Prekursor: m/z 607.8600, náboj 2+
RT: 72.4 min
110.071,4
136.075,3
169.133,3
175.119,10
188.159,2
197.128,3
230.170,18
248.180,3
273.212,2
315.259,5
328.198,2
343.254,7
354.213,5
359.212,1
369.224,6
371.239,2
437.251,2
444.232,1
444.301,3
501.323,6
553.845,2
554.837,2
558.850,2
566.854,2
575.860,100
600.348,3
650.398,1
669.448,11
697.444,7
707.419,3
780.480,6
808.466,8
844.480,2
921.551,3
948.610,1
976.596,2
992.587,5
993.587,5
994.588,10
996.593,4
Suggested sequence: [+229.1629]-LTGPVM[+15.9949]PVR [0.99]
PTMs: a TMT 6/10/11-plex tag on the N-terminus and oxidation on M6 | Monoisotopic mass: 1213.7056 Da | Precursor error: -0.1 ppm | Share of listed intensity explained: 74% | Bonds covered: 6 of 8 | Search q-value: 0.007 | Precursor neutral mass: 1213.705 Da
What each peak is:
575.86  prec-CH4SO++
230.17  tag ion
669.45  a5+
175.12  y1+
808.47  y8-CH4SO+
697.44  b5+
343.25  b1+
501.32  b3+
780.48  b6-CH4SO+
354.21  y3-NH3+
315.26  a1+
444.30  b2+
707.42  y7-CH4SO+
371.24  y3+
844.48  b6+
976.60  b8-CH4SO+
650.40  y6-CH4SO+

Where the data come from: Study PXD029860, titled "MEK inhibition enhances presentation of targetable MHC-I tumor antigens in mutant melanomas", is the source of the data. Organism(s): Homo sapiens. Sample conditions: strain: SK-MEL-2; material: melanoma cells. Digestion was done with trypsin. The spectra come from Orbitrap Exploris 480, and fragmentation was by HCD.